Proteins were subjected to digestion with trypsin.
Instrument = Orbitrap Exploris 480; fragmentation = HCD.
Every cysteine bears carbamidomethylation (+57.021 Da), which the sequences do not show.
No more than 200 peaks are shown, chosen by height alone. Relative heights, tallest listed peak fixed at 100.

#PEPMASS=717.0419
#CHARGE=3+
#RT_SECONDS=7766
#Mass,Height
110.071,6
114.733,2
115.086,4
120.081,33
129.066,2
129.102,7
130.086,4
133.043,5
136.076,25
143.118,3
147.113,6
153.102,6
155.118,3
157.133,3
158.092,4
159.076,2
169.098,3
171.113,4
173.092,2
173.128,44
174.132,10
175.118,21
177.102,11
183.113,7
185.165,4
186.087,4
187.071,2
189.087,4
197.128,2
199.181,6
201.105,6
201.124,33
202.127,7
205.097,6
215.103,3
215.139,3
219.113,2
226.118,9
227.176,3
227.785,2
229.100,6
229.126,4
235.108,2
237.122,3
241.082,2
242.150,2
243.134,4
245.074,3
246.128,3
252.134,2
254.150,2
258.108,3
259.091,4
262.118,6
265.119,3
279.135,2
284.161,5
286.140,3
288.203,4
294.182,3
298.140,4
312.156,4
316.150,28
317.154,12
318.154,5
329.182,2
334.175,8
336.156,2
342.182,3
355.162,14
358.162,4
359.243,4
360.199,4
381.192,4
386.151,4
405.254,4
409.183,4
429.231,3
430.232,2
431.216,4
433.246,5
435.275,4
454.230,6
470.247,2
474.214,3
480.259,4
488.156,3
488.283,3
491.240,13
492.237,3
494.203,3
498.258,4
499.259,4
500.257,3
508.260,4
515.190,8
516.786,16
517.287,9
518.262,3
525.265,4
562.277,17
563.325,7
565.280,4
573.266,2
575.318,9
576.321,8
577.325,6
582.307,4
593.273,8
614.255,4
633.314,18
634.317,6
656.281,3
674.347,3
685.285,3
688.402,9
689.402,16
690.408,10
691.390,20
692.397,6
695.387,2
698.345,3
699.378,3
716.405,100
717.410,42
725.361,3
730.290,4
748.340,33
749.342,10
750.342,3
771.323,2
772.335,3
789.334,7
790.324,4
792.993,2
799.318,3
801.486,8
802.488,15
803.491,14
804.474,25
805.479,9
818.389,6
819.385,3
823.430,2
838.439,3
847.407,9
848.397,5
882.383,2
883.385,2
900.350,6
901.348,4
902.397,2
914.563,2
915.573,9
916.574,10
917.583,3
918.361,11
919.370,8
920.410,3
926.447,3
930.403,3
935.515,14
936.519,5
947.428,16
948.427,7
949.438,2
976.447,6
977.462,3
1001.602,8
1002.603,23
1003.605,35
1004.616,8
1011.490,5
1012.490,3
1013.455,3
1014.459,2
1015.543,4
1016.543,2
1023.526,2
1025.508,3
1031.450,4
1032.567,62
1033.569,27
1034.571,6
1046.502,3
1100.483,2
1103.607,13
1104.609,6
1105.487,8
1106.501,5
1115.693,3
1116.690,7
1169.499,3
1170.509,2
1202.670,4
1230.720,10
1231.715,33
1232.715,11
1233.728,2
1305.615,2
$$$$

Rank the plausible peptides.
  LGYVCPQEVAPMLQQFIR, 90%

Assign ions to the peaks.
120.081 immonium F, 133.043 immonium C(cam), 136.076 immonium Y, 143.118 a2, 153.102 b2-H2O, 158.092 y1-NH3, 171.113 b2, 175.118 y1, 288.203 y2, 334.175 b3, 342.182 internal-PML, 355.162 internal-PQE, 386.151 internal-CPQ, 433.246 b4, 435.275 y3, 454.230 internal-PQEV, 470.247 internal-PMLQ, 515.190 internal-CPQE, 516.786 y8++, 517.287 y8++ M+1, 525.265 internal-PQEVA, 563.325 y4, 565.280 a5, 593.273 b5, 691.390 y5, 692.397 y5 M+1, 804.474 y6, 805.479 y6 M+1, 818.389 b7, 930.403 b8-NH3, 935.515 y7, 936.519 y7 M+1, 947.428 b8, 948.427 b8 M+1, 949.438 b8 M+2, 1015.543 y8-NH3, 1016.543 y8-NH3 M+1, 1032.567 y8, 1033.569 y8 M+1, 1034.571 y8 M+2, 1046.502 b9, 1103.607 y9, 1104.609 y9 M+1, 1202.670 y10

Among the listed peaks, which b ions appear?
b2, b3, b4, b5, b7, b8 and b9.

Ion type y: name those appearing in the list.
y1, y2, y3, y4, y5, y6, y7, y8, y9 and y10.